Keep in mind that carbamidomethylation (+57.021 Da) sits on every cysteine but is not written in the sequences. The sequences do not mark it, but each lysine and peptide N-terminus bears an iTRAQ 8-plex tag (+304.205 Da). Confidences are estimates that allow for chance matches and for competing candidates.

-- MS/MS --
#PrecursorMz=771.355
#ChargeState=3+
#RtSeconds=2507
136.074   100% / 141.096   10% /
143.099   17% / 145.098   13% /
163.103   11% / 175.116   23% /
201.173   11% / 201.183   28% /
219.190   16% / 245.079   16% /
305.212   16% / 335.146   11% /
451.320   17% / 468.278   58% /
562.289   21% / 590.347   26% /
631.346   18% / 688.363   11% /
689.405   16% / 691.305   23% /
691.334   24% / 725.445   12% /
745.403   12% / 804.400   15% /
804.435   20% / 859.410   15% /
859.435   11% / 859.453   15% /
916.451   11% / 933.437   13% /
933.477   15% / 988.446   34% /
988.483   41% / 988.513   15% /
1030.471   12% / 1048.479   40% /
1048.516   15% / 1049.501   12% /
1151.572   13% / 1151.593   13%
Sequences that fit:
1. YYGGNEYIDEIENLCR	99%
Mods: only the fixed ones; Formula: C94[13C]7H150N25[15N]O34S; Intensity explained: 47%; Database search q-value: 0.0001; Precursor neutral mass: 2311.043 Da; Order not fixed by the main ion series: G4-N5, Y7-I8, I11-L14
Identified fragments: 175.12 y1 +R | 335.15 y2 +C | 804.40 y6 | 933.44 y7 +E | 1048.48 y8 +D | 468.28 b1 +Y | 631.35 b2 +Y | 688.36 b3 +G | 859.44 b5 +GN | 988.48 b6 +E | 1030.47 y8-18 | 245.08 internal-DE | 136.07 imm(Y) | 305.21 tag ion

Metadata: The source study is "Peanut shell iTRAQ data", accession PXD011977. The material is from Arachis hypogaea. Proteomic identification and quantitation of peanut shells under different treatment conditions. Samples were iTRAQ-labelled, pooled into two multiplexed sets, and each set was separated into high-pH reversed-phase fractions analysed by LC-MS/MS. Recorded for this sample: run type: fraction series; material: shell; extract: high-pH reversed-phase peptide fraction; itraq channels: mixed treatment conditions. Digestion was done with trypsin. Analysis was carried out on TripleTOF 5600.